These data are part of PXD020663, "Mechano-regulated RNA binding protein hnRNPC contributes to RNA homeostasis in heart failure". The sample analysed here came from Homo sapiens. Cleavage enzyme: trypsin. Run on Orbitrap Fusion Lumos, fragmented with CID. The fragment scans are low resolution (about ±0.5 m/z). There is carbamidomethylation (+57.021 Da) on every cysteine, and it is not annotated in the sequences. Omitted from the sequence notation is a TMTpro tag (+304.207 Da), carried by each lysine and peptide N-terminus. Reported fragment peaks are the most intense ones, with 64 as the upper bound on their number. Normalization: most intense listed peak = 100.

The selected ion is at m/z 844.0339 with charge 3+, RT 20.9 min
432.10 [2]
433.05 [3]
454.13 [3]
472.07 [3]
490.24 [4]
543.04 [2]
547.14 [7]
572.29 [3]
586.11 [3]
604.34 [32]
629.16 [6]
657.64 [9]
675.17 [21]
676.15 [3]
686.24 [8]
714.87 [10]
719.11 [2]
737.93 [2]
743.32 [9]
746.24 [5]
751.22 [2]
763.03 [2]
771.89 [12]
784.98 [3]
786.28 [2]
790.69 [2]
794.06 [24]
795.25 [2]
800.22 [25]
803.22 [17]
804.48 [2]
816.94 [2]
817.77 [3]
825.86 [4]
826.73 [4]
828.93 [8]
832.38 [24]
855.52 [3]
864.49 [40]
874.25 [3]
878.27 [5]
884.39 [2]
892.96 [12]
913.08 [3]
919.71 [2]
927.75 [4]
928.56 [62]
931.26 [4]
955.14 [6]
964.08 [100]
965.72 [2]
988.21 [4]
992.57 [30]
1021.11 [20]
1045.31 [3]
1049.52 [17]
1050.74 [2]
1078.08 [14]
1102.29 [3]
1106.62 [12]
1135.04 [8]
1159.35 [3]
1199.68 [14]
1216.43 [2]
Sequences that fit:
1. TDNAGDQHGGGGGGGGGAGAAGGGGGGEN (prob. 99%)
PTMs: only the fixed ones
Formula: C90[13C]7H149N35[15N]2O43
Calculated mass: 2529.0786 Da
Intensity explained: 79%
Bond coverage: 19 of 28
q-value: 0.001
Protein match: Heterogeneous nuclear ribonucleoprotein L (HNRNPL, P14866)
Location: 63-91
Protein's organism: Homo sapiens
Labelled peaks:
432.10 [2] = none
433.05 [3] = y5
454.13 [3] = none
472.07 [3] = y6-H2O
490.24 [4] = y6
543.04 [2] = none
547.14 [7] = y7
572.29 [3] = none
586.11 [3] = y8-H2O
604.34 [32] = y8
629.16 [6] = none
657.64 [9] = b11^2
675.17 [21] = y9
676.15 [3] = y9+i
686.24 [8] = none
714.87 [10] = b13^2
719.11 [2] = none
737.93 [2] = none
743.32 [9] = b14^2
746.24 [5] = none
751.22 [2] = none
763.03 [2] = none
771.89 [12] = b15^2
784.98 [3] = none
786.28 [2] = none
790.69 [2] = none
794.06 [24] = none
795.25 [2] = none
800.22 [25] = b16^2
803.22 [17] = y11
804.48 [2] = none
816.94 [2] = none
817.77 [3] = none
825.86 [4] = none
826.73 [4] = none
828.93 [8] = b17^2
832.38 [24] = none
855.52 [3] = none
864.49 [40] = b18^2
874.25 [3] = y12
878.27 [5] = b6
884.39 [2] = none
892.96 [12] = b19^2
913.08 [3] = none
919.71 [2] = none
927.75 [4] = none
928.56 [62] = b20^2
931.26 [4] = y13
955.14 [6] = none
964.08 [100] = b21^2
965.72 [2] = none
988.21 [4] = none
992.57 [30] = b22^2
1021.11 [20] = b23^2
1045.31 [3] = y15
1049.52 [17] = b24^2
1050.74 [2] = none
1078.08 [14] = b25^2
1102.29 [3] = y16
1106.62 [12] = b26^2
1135.04 [8] = b27^2
1159.35 [3] = y17
1199.68 [14] = b28^2
1216.43 [2] = y18